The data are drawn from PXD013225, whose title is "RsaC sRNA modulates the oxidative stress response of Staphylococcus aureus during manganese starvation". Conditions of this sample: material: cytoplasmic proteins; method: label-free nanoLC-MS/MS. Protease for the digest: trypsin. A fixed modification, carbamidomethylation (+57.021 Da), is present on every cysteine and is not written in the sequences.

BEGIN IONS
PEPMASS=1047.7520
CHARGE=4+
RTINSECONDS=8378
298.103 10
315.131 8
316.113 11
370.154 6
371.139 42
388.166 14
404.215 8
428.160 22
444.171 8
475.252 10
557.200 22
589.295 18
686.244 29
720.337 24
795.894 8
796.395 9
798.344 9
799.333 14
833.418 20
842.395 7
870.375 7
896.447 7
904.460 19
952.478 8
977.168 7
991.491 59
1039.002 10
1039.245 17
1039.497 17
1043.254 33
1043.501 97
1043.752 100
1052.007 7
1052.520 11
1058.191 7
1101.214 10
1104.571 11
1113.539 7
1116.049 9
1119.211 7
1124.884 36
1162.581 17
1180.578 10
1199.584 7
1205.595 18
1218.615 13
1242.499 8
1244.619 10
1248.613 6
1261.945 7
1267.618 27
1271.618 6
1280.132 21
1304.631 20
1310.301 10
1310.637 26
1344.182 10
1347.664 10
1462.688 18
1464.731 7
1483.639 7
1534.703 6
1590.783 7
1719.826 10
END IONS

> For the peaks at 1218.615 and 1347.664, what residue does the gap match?
A difference of 129.049 is observed; it matches glutamate (E), residue mass 129.043.

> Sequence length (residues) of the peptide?
37 amino acid residues.

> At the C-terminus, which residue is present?
Residue: lysine (K).

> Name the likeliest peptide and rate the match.
QMQGEEIAEEDLQKAQEQAQAIEKDENISALMNAEQK
Probability: 99%

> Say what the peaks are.
404.215 y3 +EQK, 475.252 y4 +A, 589.295 y5 +N, 720.337 y6 +M, 833.418 y7 +L, 904.460 y8 +A, 991.491 y9 +S, 1104.571 y10 +I, 1218.615 y11 +N, 1347.664 y12 +E, 1462.688 y13 +D, 1590.783 y14 +K, 795.894 y14^2, 1719.826 y15 +E, 952.478 y17^2 +AI, 1116.049 y20^2 +QAQ, 1180.578 y21^2 +E, 1244.619 y22^2 +Q, 1280.132 y23^2 +A, 1344.182 y24^2 +K, 896.447 y24^3, 1464.731 y26^2 +LQ, 1058.191 y28^3 +ED, 1101.214 y29^3 +E, 1124.884 y30^3 +A, 1162.581 y31^3 +I, 1205.595 y32^3 +E, 1248.613 y33^3 +E, 1267.618 y34^3 +G, 1310.301 y35^3 +Q, 388.166 b3 +QMQ, 1271.618 y23-NH3^2, 370.154 b3-H2O, 371.139 b3-NH3, 428.160 b4-NH3, 557.200 b5-NH3, 686.244 b6-NH3, 798.344 b7-H2O, 799.333 b7-NH3, 870.375 b8-NH3, 1242.499 b11-H2O, 1483.639 b13-H2O, 1043.254 precursor-H2O^4, 1043.501 precursor-NH3^4, 298.103 int. GEE-H2O, 315.131 int. QGE, 316.113 int. GEE, 444.171 int. QGEE, 796.395 y14^2+i, 1043.752 precursor-NH3^4+i, 1310.637 y35^3+i

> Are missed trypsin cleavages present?
2 (after K14 and K24).

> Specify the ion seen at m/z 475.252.
m/z 475.252, ion y4, the last 4 residues (AEQK), charge 1+.

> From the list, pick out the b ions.
b3.